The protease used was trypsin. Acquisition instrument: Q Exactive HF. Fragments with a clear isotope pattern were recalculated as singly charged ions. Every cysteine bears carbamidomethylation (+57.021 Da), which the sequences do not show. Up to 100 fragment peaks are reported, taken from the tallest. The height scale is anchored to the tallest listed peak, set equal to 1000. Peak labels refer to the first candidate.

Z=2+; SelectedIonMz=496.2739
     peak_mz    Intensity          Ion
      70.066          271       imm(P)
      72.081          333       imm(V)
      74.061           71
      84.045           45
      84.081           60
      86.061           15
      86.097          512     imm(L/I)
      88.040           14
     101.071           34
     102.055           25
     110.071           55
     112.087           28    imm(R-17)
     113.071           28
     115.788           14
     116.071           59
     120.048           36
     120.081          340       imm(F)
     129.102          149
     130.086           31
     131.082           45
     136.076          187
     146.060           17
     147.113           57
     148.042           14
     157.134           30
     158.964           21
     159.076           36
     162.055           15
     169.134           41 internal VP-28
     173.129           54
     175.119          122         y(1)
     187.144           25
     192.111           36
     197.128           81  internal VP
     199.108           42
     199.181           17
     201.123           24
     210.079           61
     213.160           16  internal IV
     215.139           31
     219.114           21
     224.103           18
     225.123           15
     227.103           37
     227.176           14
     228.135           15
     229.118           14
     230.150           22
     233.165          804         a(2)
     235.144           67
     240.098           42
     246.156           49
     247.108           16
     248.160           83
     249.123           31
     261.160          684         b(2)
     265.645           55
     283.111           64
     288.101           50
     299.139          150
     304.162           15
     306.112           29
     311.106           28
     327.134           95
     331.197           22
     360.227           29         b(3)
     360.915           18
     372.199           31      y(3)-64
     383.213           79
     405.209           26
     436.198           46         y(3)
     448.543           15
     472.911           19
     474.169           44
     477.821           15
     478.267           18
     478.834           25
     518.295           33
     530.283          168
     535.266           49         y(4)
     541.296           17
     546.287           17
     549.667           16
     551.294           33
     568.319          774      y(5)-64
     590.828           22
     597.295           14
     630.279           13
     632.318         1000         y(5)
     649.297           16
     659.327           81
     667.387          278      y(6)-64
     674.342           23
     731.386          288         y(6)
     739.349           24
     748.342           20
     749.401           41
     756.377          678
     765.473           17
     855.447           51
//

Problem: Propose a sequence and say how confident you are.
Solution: FIVPVNM(ox)R (98%)

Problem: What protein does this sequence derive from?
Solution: Putative 30S ribosomal protein S24e (NCAV_1220, A0A2K5ARX4), residues 55 to 62.

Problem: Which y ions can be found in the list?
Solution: y1, y3, y4, y5 and y6.

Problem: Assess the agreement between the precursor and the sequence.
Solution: That is an error of +1.2 ppm, since the calculated m/z is 496.2733.